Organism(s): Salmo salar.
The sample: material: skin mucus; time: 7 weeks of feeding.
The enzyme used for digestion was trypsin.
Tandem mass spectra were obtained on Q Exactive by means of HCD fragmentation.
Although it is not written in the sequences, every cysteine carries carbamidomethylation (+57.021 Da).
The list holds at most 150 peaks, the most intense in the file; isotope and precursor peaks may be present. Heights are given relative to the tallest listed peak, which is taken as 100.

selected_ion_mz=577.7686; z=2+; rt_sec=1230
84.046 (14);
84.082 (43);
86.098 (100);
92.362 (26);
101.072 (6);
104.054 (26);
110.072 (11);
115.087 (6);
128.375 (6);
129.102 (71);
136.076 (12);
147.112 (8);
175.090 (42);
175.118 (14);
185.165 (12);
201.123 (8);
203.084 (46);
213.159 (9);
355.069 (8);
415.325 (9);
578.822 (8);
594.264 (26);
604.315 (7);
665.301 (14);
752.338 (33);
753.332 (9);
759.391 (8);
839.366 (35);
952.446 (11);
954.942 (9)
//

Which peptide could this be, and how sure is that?
MALSSAGGSSMR
Confidence: 99%

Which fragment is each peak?
86.098: imm. L/I, 104.054: imm. M, 175.090: a2+, 175.118: y1+, 201.123: internal-LS, 203.084: b2+, 594.264: y6+, 665.301: y7+, 752.338: y8+, 839.366: y9+, 952.446: y10+